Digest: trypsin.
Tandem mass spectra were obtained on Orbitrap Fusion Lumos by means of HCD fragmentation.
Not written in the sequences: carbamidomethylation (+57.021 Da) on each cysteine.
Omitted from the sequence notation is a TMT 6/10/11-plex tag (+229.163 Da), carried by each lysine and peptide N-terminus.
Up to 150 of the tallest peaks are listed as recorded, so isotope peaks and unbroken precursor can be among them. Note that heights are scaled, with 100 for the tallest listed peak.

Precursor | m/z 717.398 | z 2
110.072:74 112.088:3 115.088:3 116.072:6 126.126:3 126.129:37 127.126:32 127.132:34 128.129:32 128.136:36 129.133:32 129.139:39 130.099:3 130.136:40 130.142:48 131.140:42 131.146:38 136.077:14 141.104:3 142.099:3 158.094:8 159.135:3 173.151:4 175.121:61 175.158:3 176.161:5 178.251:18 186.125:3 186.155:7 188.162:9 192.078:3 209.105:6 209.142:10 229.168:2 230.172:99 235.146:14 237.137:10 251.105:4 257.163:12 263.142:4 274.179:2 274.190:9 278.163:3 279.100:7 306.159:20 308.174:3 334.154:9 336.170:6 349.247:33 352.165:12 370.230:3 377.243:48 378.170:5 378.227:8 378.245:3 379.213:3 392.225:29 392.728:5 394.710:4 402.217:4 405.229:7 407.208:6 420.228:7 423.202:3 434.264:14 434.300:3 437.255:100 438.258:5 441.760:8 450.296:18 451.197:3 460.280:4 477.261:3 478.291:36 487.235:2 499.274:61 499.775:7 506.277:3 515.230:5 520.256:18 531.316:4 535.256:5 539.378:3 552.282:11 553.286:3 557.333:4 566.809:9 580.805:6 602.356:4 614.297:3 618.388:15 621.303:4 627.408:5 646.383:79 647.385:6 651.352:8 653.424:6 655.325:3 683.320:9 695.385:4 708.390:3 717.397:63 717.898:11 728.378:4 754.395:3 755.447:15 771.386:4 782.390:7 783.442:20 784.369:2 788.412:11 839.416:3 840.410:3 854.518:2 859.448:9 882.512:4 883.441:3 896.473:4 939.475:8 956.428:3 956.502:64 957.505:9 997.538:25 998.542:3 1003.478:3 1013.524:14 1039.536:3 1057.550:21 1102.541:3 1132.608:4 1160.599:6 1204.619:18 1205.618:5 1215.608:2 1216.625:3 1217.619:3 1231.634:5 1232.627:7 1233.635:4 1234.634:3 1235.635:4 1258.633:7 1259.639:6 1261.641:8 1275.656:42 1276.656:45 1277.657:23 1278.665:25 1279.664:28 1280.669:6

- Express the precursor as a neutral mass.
  M = (m/z − 1.00728) × 2 = 1432.781 Da.

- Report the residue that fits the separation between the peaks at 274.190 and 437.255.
  For a gap of 163.065, the match is tyrosine (Y), with residue mass 163.063.

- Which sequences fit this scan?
  FTPAHVDYVR
Match probability: 0.99

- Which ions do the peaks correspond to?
  H immonium: 110.072
R-17 immonium: 112.088
reporter ion: 126.126
reporter ion: 126.129
reporter ion: 127.126
reporter ion: 127.132
reporter ion: 128.129
reporter ion: 128.136
reporter ion: 129.133
reporter ion: 129.139
reporter ion: 130.136
reporter ion: 130.142
reporter ion: 131.140
reporter ion: 131.146
Y immonium: 136.077
y1-17: 158.094
y1: 175.121
internal AH: 209.105
internal HV-28: 209.142
cleaved tag: 230.172
internal YV-28: 235.146
internal HV: 237.137
internal DY-28: 251.105
y2-17: 257.163
internal YV: 263.142
y2: 274.190
internal DY: 279.100
internal PAH: 306.159
internal AHV: 308.174
a1: 349.247
internal HVD: 352.165
b1: 377.243
internal VDY: 378.170
b1 iso1: 378.245
b5(2+): 392.225
b5(2+) iso1: 392.728
y6(2+): 394.710
internal PAHV: 405.229
internal TPAH: 407.208
y3-17: 420.228
internal AHVD: 423.202
y3: 437.255
y3 iso1: 438.258
b6(2+): 441.760
a2: 450.296
b2-18: 460.280
b2: 478.291
b7(2+): 499.274
b7(2+) iso1: 499.775
internal HVDY: 515.230
internal PAHVD: 520.256
y4-17: 535.256
y4: 552.282
y4 iso1: 553.286
b3-18: 557.333
b8(2+): 580.805
a4: 618.388
b4: 646.383
b4 iso1: 647.385
y5: 651.352
internal PAHVDY: 683.320
parent-18(2+): 708.390
parent(2+): 717.397
parent(2+) iso1: 717.898
a5: 755.447
y6-17: 771.386
b5: 783.442
y6: 788.412
a6: 854.518
y7: 859.448
b6: 882.512
y8-17: 939.475
y8: 956.502
y8 iso1: 957.505
b7: 997.538
b7 iso1: 998.542
y9-18: 1039.536
y9: 1057.550
a8: 1132.608
b8: 1160.599

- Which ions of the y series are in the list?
  y1, y2, y3, y4, y5, y6, y7, y8 and y9.

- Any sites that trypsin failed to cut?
  Missed cleavages: none.

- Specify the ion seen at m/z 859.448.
  The signal at m/z 859.448 is annotated y7: the last 7 residues (AHVDYVR), charge 1+.

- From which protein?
  Quinolinate synthase (nadA, B8FY93), residues 227 to 236.